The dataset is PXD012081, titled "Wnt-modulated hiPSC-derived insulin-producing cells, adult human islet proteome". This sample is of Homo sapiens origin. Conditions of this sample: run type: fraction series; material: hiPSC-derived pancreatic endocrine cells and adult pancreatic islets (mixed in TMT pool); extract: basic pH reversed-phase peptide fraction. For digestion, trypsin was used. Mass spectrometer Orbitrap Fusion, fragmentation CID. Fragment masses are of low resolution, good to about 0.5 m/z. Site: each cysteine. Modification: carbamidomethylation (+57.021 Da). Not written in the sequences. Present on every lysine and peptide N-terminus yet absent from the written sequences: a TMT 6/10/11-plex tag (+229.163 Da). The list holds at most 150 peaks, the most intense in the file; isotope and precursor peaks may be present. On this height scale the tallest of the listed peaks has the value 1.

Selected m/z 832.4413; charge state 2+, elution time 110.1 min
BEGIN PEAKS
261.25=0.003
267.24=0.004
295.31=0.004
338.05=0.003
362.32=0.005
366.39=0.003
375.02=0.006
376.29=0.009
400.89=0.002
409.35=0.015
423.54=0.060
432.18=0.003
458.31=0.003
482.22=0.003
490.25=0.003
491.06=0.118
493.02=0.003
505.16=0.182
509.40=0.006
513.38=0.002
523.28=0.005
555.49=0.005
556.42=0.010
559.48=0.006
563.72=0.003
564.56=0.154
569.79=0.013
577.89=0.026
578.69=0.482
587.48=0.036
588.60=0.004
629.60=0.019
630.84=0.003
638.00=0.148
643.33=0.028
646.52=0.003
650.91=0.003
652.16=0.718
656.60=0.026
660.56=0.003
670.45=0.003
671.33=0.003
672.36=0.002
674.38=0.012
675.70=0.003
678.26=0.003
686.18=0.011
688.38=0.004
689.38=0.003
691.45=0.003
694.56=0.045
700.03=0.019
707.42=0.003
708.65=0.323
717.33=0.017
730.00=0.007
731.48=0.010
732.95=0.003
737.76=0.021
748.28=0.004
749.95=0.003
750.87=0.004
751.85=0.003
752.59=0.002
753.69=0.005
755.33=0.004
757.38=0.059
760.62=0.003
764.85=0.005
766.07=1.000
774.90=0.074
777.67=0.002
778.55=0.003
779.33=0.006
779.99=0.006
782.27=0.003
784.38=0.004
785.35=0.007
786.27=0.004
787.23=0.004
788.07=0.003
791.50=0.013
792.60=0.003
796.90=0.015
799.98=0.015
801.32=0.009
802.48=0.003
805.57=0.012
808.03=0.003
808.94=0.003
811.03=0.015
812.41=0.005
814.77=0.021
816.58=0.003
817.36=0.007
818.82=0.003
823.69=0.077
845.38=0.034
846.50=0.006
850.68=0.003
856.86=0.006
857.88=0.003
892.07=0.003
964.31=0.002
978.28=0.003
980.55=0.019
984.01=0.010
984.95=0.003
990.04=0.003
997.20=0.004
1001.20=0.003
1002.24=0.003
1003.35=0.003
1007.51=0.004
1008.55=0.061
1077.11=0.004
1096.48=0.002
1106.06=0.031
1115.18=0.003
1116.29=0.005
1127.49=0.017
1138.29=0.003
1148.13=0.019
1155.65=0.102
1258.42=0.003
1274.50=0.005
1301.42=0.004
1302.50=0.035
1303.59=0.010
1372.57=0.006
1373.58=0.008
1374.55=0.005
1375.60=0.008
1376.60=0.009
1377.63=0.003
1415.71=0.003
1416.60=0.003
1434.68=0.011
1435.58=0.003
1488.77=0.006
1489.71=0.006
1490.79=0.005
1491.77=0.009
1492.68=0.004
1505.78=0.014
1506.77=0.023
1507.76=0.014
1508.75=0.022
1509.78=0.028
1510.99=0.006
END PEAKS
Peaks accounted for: 766.07 (b9++) | 652.16 (b7++) | 578.69 (b6++) | 708.65 (b8++) | 505.16 (b5++) | 491.06 (y4-H2O+) | 1155.65 (b6+) | 823.69 (precursor-H2O++) | 1008.55 (b5+) | 587.48 (b1+) | 1302.50 (b7+) | 845.38 (b4+) | 656.60 (b2-H2O+) | 1303.59 (b7+ isotope) | 846.50 (b4+ isotope) | 588.60 (b1+ isotope)
Call: KSGNYFFLDD (99%)
PTMs: only the fixed ones; Calculated mass: 1662.8659 Da; Precursor error: +1.3 ppm; Explained intensity: 69%; Organism: Homo sapiens; Order not shown by the fragments: S2-N4